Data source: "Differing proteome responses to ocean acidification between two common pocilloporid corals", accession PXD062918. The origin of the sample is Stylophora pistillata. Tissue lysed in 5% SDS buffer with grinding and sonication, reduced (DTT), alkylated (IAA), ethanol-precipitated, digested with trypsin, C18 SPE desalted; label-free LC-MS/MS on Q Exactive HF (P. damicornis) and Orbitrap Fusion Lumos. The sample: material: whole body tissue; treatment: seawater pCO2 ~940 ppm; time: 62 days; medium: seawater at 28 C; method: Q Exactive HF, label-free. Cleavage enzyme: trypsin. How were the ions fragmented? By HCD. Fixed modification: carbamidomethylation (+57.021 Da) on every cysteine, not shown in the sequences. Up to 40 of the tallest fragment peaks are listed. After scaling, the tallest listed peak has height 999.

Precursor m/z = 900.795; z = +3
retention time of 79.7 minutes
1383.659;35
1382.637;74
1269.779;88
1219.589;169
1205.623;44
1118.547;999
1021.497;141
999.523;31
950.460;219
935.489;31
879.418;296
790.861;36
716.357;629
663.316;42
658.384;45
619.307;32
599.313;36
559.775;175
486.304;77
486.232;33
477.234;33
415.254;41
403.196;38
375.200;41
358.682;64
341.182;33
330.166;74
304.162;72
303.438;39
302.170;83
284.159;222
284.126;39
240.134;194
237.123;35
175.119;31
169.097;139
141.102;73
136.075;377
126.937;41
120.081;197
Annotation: 1118.547 (y10); 716.357 (y6); 136.075 (imm Y); 879.418 (y7); 284.159 (b3-H2O); 950.460 (y8); 120.081 (imm F); 240.134 (internal PAA); 559.775 (y10^2); 1219.589 (y11); 1021.497 (y9); 169.097 (internal PA); 302.170 (b3); 1382.637 (y12); 330.166 (internal LTD); 141.102 (internal PA-CO); 304.162 (y2); 358.682 (y6^2); 1205.623 (b11); 415.254 (b4); 403.196 (internal PAAY); 477.234 (internal FLTD); 341.182 (internal TPAA); 619.307 (y5); 175.119 (y1)
Possible sequences:
  STLLNSLFLTDIYTPAAYPSVEER - 0.99
Molecular formula: C123H190N28O40
Calculated mass: 2699.3694 Da
Cleavages seen: 13 of 23
Source protein: Septin (SEPT7, A0A2B4SGI4)
Location: 56-79
Protein's organism: Stylophora pistillata
Order not fixed by the main ion series: S1-L3, N5-D11, S20-E22